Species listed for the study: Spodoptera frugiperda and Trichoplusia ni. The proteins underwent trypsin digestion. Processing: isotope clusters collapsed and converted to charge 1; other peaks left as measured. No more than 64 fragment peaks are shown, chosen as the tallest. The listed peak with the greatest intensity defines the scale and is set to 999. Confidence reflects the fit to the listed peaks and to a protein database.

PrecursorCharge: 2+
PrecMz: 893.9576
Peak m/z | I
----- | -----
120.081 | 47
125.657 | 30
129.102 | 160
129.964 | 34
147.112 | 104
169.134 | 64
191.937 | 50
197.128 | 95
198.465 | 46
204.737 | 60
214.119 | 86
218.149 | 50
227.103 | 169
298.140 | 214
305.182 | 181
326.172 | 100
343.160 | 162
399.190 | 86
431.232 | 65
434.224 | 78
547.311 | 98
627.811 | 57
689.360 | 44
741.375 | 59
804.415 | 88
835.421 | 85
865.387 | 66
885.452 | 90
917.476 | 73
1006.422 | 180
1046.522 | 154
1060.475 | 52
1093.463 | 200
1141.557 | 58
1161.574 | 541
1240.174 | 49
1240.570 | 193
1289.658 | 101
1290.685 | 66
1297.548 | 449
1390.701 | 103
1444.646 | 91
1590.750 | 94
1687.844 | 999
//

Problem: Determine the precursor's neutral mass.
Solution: Using (m/z − 1.00728) × 2, the mass is 1785.901 Da.

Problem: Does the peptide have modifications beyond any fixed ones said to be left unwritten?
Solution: Yes: deamidation on N10.

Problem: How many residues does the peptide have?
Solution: Number of residues: 17.

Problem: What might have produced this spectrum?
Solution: VPEATKDELN(deam)AALESAK
Estimated probability: 90%

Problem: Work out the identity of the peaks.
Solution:
ion	m/z
y(1) +K	147.11
y(2) +A	218.15
y(3) +S	305.18
y(4) +E	434.22
y(5) +L	547.31
y(8) +N(deam)AA	804.42
y(9) +L	917.48
y(10) +E	1046.52
y(11) +D	1161.57
y(12) +K	1289.66
y(13) +T	1390.70
y(16) +PEA	1687.84
b(2) +VP	197.13
b(3) +E	326.17
b(7)	741.38
y(1)-H2O	129.10
y(16)-H2O 2+	835.42
a(2)	169.13
prec-NH3 2+	885.45
internal PE	227.10
internal PEA	298.14
internal PEAT	399.19

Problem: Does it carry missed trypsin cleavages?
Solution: It contains 1, located after K6.